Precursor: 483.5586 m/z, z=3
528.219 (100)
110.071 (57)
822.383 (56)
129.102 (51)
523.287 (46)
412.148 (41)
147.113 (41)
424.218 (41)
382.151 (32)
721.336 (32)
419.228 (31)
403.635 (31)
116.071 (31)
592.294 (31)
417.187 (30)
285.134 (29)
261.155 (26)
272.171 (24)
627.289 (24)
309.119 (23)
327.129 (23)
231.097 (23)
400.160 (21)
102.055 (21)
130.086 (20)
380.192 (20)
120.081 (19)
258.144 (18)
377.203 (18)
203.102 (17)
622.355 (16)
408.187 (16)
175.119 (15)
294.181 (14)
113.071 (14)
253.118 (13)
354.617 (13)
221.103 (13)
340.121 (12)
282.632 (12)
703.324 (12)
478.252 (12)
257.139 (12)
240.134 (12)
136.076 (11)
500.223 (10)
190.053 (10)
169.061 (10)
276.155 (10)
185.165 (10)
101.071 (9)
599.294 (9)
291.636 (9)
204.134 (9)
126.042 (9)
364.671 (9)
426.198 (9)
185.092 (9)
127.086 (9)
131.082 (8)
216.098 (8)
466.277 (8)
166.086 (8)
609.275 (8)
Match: HFDQVTENTTEK - 0.99
Modifications: none | Calculated mass: 1447.6579 Da | Share of listed intensity explained: 53% | Cleavages seen: 10 of 11 | Protein match: Serpin B4 (SERPINB4, P48594) | Protein's organism: Homo sapiens | Precursor neutral mass: 1447.654 Da | Order not shown by the fragments: H1-F2
Fragment annotation:
528.219 (100) b4
110.071 (57) imm. H
822.383 (56) y7
129.102 (51) y1-H2O
523.287 (46) ?
412.148 (41) ?
147.113 (41) y1
424.218 (41) ?
382.151 (32) b3-H2O
721.336 (32) y6
419.228 (31) ?
403.635 (31) ?
116.071 (31) ?
592.294 (31) y5
417.187 (30) ?
285.134 (29) b2
261.155 (26) ?
272.171 (24) ?
627.289 (24) b5
309.119 (23) ?
327.129 (23) ?
231.097 (23) int. TE
400.160 (21) b3
102.055 (21) imm. E
130.086 (20) y1-NH3
380.192 (20) ?
120.081 (19) imm. F
258.144 (18) y2-H2O
377.203 (18) y3
203.102 (17) int. TT
622.355 (16) ?
408.187 (16) ?
175.119 (15) ?
294.181 (14) ?
113.071 (14) ?
253.118 (13) ?
354.617 (13) ?
221.103 (13) ?
340.121 (12) ?
282.632 (12) ?
703.324 (12) y6-H2O
478.252 (12) y4
257.139 (12) a2
240.134 (12) ?
136.076 (11) ?
500.223 (10) a4
190.053 (10) ?
169.061 (10) ?
276.155 (10) y2
185.165 (10) ?
101.071 (9) imm. Q
599.294 (9) a5
291.636 (9) ?
204.134 (9) ?
126.042 (9) ?
364.671 (9) b6 2+
426.198 (9) ?
185.092 (9) int. TT-H2O
127.086 (9) ?
131.082 (8) ?
216.098 (8) int. NT
466.277 (8) ?
166.086 (8) ?
609.275 (8) b5-H2O
Apparently also in the isolation window: EGGTVVYGGK (2+), giving y2 204.134, y3 261.155, y4 424.218, y5 523.287, y6 622.355

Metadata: Taxonomy: Homo sapiens. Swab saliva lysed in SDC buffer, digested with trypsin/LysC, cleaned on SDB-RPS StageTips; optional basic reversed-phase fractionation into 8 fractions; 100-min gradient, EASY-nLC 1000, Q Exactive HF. Experimental condition: material: saliva; clinical group: healthy; fraction: 7. The experiment used HCD for fragmentation.